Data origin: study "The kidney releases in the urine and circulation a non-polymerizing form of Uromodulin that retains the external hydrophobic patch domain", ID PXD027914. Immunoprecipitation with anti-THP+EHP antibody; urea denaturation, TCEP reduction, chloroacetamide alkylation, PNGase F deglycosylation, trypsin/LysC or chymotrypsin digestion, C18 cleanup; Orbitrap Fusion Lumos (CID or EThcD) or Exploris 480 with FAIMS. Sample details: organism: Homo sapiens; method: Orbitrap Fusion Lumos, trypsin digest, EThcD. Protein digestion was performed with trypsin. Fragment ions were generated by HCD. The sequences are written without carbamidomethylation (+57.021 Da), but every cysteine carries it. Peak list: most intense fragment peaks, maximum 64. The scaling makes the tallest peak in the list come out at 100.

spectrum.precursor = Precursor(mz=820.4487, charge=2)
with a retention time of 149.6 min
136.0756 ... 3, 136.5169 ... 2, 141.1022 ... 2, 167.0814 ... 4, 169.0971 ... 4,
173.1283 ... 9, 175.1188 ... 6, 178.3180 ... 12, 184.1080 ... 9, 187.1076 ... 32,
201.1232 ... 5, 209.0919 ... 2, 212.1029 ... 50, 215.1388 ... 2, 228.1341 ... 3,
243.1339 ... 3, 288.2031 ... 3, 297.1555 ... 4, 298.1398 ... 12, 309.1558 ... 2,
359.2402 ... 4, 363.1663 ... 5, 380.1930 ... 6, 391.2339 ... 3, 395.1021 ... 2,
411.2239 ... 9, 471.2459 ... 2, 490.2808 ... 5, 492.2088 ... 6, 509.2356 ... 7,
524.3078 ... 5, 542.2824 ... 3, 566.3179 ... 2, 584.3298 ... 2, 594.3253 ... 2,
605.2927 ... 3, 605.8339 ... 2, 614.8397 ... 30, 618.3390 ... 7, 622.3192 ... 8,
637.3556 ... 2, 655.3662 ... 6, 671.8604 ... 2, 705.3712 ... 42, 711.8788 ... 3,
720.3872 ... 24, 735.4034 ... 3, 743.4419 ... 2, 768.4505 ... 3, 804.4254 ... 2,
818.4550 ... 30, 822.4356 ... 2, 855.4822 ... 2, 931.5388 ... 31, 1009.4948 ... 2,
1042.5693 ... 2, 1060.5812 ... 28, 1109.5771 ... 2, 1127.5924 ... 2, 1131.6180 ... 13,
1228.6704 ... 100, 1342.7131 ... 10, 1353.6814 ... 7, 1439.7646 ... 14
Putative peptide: SLPNPAELISQMAIR, 99%
Modifications: none
Molecular formula: C71H122N20O22S
Mass error: +4.0 ppm
Explained intensity: 81%
Cleavages seen: 13 of 14
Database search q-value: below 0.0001
Residues whose order the peaks leave open: S1-L2
Peak assignments:
141.10 internal PA-CO
169.10 internal PA
173.13 a2
175.12 y1
184.11 internal PN-CO
201.12 b2
212.10 internal PN
215.14 internal EL-CO
243.13 internal EL
288.20 y2
298.14 internal PAE
309.16 internal PNP
359.24 y3
380.19 internal PNPA
411.22 internal PAEL
490.28 y4
509.24 internal PNPAE
524.31 internal PAELI
566.32 y10^2
605.83 y11-H2O^2
614.84 y11^2
618.34 y5
622.32 internal PNPAEL
671.86 y12^2
705.37 y6
711.88 y13-NH3^2
720.39 y13^2
804.43 b8-H2O
818.46 y7
822.44 b8
931.54 y8
1042.57 y9-H2O
1060.58 y9
1131.62 y10
1228.67 y11
1342.71 y12
1439.76 y13